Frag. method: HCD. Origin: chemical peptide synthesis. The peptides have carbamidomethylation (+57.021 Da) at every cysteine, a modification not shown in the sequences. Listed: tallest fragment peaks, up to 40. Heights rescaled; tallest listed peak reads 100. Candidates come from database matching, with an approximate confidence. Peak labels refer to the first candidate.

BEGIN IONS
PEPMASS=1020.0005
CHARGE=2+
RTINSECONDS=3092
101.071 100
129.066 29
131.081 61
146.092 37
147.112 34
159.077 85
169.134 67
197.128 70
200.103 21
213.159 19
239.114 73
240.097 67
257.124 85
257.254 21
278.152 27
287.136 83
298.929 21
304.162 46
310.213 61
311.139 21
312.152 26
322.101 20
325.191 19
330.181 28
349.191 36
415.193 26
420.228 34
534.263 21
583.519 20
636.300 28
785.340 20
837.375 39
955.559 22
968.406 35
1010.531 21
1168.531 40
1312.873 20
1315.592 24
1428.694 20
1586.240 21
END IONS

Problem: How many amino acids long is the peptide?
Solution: Residue count: 19.

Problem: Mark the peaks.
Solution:
| m/z | ion |
|---|---|
| 147.112 | y1 |
| 278.152 | y2 |
| 349.191 | y3 |
| 420.228 | y4 |
| 636.300 | y6 |
| 837.375 | y8 |
| 968.406 | y9 |
| 1168.531 | y11 |
| 1315.592 | y12 |
| 1428.694 | y13 |
| 159.077 | b2 |
| 287.136 | b3 |
| 415.193 | b4 |
| 131.081 | a2 |
| 310.213 | internal PVL |
| 101.071 | imm. Q |

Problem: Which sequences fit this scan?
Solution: SAQQPVLFSLMNSSEAAMK
Estimated probability: 99%

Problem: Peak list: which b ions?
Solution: b2, b3 and b4.

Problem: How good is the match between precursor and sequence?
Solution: The deviation from the calculated m/z of 1020.0005 is 0.0 ppm.

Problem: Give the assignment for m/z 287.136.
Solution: The m/z 287.136 peak is b3, meaning the first 3 residues (SAQ), charge 1+.

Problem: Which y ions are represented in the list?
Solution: y1, y2, y3, y4, y6, y8, y9, y11, y12 and y13.